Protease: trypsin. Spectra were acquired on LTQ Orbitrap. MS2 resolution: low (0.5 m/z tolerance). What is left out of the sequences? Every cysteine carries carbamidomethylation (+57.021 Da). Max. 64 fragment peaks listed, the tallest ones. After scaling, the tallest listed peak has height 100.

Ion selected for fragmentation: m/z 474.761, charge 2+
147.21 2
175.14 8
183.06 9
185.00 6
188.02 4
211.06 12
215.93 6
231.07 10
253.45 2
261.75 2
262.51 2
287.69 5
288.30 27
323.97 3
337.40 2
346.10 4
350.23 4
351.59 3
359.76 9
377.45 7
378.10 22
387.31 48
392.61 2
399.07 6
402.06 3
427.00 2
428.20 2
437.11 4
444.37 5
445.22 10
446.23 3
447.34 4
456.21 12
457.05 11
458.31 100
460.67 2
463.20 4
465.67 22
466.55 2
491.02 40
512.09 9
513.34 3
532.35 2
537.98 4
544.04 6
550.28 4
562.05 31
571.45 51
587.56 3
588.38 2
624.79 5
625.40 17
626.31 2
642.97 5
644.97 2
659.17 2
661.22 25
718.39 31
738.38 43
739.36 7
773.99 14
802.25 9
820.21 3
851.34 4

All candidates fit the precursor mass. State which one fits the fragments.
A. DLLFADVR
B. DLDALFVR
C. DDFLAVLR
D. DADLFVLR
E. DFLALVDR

The peptide is DDFLAVLR (C). How many b and y ions does each candidate match? 4 for A, 2 for B, 13 for C, 7 for D and 4 for E.

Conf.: near certain
Fragment matches: y1+ 175.14, y2+ 288.30, y3+ 387.31, y4+ 458.31, y5+ 571.45, y6+ 718.39, y6++ 359.76, b2+ 231.07, b3+ 378.10, b4+ 491.02, b5+ 562.05, b6+ 661.22, a3+ 350.23, p-H2O++ 465.67